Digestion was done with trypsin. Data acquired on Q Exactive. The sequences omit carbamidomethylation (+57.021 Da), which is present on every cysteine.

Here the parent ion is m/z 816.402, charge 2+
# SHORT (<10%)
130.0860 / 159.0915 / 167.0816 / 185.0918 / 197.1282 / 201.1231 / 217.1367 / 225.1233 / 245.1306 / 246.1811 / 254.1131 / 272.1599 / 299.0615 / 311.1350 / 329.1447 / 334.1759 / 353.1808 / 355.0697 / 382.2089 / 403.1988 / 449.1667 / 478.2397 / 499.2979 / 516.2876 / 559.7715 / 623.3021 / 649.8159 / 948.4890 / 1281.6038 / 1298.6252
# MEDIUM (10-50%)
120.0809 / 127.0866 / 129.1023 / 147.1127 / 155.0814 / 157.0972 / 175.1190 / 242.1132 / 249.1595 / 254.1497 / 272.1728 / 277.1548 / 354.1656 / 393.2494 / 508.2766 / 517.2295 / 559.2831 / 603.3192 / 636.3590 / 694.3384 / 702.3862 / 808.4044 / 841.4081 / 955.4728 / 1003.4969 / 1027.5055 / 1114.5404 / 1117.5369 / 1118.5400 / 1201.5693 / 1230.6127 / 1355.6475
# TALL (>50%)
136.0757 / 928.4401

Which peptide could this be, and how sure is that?
* LYGPSSVSFADDFVK	very strong

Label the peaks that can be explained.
{"120.0809": "Imm-F", "127.0866": "int GP-CO", "129.1023": "y1-H2O", "130.0860": "y1-NH3", "136.0757": "Imm-Y", "147.1127": "y1", "155.0814": "int GP", "157.0972": "int PS-CO", "167.0816": "int PS-H2O", "185.0918": "int PS", "242.1132": "int GPS", "246.1811": "y2", "249.1595": "a2", "277.1548": "b2", "329.1447": "int GPSS", "334.1759": "b3", "393.2494": "y3", "449.1667": "int FADD", "508.2766": "y4", "623.3021": "y5", "649.8159": "y12^2", "694.3384": "y6", "841.4081": "y7", "928.4401": "y8", "1027.5055": "y9", "1114.5404": "y10", "1201.5693": "y11", "1281.6038": "y12-NH3", "1298.6252": "y12", "1355.6475": "y13"}